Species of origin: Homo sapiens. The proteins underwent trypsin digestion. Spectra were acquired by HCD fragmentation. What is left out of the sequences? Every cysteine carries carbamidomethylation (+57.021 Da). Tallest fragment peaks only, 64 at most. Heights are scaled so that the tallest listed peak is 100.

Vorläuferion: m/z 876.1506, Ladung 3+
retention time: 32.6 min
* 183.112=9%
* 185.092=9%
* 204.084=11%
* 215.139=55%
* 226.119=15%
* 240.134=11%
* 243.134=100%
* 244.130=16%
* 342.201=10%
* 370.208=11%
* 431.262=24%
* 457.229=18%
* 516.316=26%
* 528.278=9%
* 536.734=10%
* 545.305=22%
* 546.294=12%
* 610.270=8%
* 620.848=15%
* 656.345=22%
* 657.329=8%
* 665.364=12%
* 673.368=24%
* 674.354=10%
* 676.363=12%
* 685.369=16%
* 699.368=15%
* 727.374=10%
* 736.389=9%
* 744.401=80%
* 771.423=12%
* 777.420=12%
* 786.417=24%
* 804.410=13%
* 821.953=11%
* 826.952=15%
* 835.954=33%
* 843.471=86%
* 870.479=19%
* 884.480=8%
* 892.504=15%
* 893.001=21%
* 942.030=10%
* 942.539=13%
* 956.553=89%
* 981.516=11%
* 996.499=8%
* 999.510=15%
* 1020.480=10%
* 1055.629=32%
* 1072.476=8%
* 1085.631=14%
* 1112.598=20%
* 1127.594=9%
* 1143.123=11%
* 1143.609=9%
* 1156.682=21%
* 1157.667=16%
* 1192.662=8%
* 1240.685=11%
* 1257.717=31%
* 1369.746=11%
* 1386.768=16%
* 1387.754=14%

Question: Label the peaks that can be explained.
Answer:
m/z 215.139: a2
m/z 243.134: b2
m/z 244.130: int(DK)
m/z 342.201: b3
m/z 431.262: y4
m/z 457.229: b4
m/z 528.278: y5-NH3
m/z 545.305: y5
m/z 620.848: b11^2
m/z 656.345: y6-NH3
m/z 673.368: y6
m/z 676.363: b12-H2O^2
m/z 685.369: b12^2
m/z 699.368: b6
m/z 727.374: y7-NH3
m/z 744.401: y7
m/z 777.420: b14-H2O^2
m/z 786.417: b14^2
m/z 826.952: b15-H2O^2
m/z 835.954: b15^2
m/z 843.471: y8
m/z 870.479: precursor-NH3^3
m/z 884.480: b8
m/z 892.504: b16^2
m/z 893.001: b16^2 isotope
m/z 942.030: b17^2
m/z 942.539: b17^2 isotope
m/z 956.553: y9
m/z 999.510: b9
m/z 1055.629: y10
m/z 1112.598: b10
m/z 1143.123: y21^2
m/z 1156.682: y11
m/z 1192.662: y22^2
m/z 1240.685: b11
m/z 1257.717: y12
m/z 1369.746: b12
m/z 1386.768: y13

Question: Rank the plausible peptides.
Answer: IEVDKNGKDLKETTVLVAQNGNIK
Confidence in the match: high, 99%
Also possible: none

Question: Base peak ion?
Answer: m/z 243.134 is identified as b2, representing the first 2 residues (IE), charge 1+.

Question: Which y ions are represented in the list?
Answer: y4, y5, y6, y7, y8, y9, y10, y11, y12, y13, y21 and y22.

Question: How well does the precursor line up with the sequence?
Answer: The calculated m/z is 876.1519, so the error is -1.4 ppm.

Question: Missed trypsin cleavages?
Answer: missed=3; after K5, K8 and K11.